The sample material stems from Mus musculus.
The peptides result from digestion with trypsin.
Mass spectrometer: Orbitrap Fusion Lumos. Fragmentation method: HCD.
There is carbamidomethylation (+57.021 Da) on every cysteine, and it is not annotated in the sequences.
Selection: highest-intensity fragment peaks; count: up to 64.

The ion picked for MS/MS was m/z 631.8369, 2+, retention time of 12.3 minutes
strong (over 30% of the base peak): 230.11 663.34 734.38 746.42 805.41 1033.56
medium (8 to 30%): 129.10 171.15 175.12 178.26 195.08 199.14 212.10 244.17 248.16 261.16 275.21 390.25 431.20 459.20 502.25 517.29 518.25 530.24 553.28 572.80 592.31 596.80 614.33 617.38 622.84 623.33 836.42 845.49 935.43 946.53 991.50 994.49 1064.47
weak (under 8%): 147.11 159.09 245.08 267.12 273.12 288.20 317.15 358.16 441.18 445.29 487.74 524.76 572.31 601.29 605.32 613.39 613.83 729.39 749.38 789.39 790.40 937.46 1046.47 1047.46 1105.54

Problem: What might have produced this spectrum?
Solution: TQSTVENLSKR
How sure: 99%

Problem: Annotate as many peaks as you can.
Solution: 175.12 (y1), 212.10 (b2-H2O), 230.11 (b2), 317.15 (b3), 390.25 (y3), 517.29 (y9++), 572.31 (y10-H2O++), 572.80 (y10-NH3++), 617.38 (y5), 622.84 (precursor-H2O++), 623.33 (precursor-NH3++), 729.39 (y6-NH3), 746.42 (y6), 845.49 (y7), 946.53 (y8), 1033.56 (y9)

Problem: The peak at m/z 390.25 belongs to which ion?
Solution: The ion y3 accounts for m/z 390.25: the last 3 residues (SKR), charge 1+.